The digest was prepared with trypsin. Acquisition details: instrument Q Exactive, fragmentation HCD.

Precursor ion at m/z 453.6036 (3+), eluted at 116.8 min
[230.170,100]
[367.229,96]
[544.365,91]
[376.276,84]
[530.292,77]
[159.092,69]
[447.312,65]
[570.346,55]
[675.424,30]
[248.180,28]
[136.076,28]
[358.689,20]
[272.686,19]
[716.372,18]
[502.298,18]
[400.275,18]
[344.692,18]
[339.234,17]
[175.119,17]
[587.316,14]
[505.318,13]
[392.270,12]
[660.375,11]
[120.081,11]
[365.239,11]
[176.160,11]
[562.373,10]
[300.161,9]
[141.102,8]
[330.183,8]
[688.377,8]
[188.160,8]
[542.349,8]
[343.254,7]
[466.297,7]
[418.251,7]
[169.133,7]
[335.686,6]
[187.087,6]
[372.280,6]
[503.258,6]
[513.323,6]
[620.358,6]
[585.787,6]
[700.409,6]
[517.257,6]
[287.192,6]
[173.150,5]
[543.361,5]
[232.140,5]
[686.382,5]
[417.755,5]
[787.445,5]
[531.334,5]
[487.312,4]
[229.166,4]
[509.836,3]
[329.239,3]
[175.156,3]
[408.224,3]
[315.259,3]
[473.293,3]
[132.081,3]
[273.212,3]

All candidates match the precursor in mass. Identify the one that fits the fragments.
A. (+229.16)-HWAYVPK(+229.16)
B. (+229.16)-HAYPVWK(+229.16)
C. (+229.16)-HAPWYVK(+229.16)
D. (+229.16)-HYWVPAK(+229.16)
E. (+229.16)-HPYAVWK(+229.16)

D

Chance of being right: 0.99
Labelled peaks: 230.170 intact tag, 367.229 b1, 544.365 y3, 376.276 y1, 530.292 b2, 159.092 immonium W, 447.312 y2, 136.076 immonium Y, 358.689 b3(2+), 272.686 y3(2+), 716.372 b3, 502.298 a2, 339.234 a1, 688.377 a3, 408.224 b4(2+)